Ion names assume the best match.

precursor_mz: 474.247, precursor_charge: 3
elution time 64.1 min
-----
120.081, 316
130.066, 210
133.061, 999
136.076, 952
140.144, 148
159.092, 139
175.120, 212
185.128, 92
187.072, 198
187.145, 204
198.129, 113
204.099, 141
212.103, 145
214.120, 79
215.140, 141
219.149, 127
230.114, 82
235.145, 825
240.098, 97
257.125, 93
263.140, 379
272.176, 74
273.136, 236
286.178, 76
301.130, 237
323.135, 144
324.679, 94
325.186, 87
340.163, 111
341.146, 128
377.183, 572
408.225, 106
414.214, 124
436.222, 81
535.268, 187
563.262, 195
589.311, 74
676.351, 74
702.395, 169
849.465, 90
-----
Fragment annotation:
133.06,y1 +N
204.10,y2 +A
263.14,b2 +YV
377.18,b3 +N
563.26,b4 +W
676.35,b5 +I
187.07,y2-NH3
257.13,y3-H2O
235.15,a2
535.27,a4
185.13,int. IA
187.15,int. TI-CO
212.10,int. QT-H2O
214.12,int. VN
215.14,int. TI
230.11,int. QT
273.14,int. NW-CO
286.18,int. TIA
301.13,int. NW
414.21,int. NWI
136.08,immonium Y
159.09,immonium W
Match: YVNWIQQTIAAN, secure
Bond coverage: 6 of 11 | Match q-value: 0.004 | From protein: Trypsin (P00761) | Residues: 220-231 | Organism: Sus scrofa | Termini: one end was not made by the enzyme

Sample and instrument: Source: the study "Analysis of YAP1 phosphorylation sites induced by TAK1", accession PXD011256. Organism(s): Homo sapiens. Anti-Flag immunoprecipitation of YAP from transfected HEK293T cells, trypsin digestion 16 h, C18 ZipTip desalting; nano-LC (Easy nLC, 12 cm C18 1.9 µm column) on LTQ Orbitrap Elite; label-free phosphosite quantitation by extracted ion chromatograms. Sample conditions: strain: HEK293T; material: cells; genotype: Flag-YAP with HA-TAK1 overexpression; extract: anti-Flag immunoprecipitate (YAP). Proteins were proteolysed with trypsin. Spectra from LTQ Orbitrap Elite, fragmentation method HCD.